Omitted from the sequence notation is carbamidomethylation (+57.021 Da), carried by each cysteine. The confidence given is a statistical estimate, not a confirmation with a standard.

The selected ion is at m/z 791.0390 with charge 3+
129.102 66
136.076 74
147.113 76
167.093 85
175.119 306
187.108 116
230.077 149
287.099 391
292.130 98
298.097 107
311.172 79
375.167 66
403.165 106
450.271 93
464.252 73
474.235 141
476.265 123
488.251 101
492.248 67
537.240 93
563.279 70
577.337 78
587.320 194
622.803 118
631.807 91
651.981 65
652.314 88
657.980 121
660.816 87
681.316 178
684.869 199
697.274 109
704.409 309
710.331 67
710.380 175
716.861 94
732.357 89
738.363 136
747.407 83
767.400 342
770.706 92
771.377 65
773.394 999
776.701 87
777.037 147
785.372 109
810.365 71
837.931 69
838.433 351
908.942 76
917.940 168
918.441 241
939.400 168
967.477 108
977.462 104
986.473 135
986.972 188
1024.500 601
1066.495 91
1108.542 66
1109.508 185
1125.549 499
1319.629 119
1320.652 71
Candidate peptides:
1. (carb)-DAGLHCLELGHTGEAGPHAMVR | 0.99
PTMs: carbamylation on the N-terminus
Elemental formula: C98H155N33O32S2
Calculated mass: 2370.0957 Da
Precursor mass error: -0.2 ppm
Share of listed intensity explained: 56%
Bond coverage: 18 of 21
Order taken from the database: P17-H18, A19-V21
Peak identities: y1 at 175.12, y4 at 476.27, y6 at 710.38, y7 at 767.40, y8 at 838.43, y9 at 967.48, y10 at 1024.50, y11 at 1125.55, y11 2+ at 563.28, y12 2+ at 631.81, y13 at 1319.63, y14 2+ at 716.86, y16 2+ at 837.93, y17 2+ at 917.94, y18 2+ at 986.47, y21 3+ at 738.36, b2 at 230.08, b3 at 287.10, b5 at 537.24, b6 at 697.27, b7 at 810.37, b8 at 939.40, b10 at 1109.51, y12-H2O 2+ at 622.80, y17-H2O 2+ at 908.94, y18-H2O 2+ at 977.46, precursor-NH3 3+ at 785.37, HC internal at 298.10, CLE internal at 403.17, y17 2+ iso1 at 918.44, y18 2+ iso1 at 986.97

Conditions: Sample from Homo sapiens. Recorded for this sample: clinical group: histologically normal; time: adult; material: monocytes; extract: basic reversed-phase peptide fractionation; method: basic reversed-phase fractionation, LTQ Orbitrap Elite; fraction: 07. Digestion of the proteins employed trypsin. Peptide fragmentation: HCD.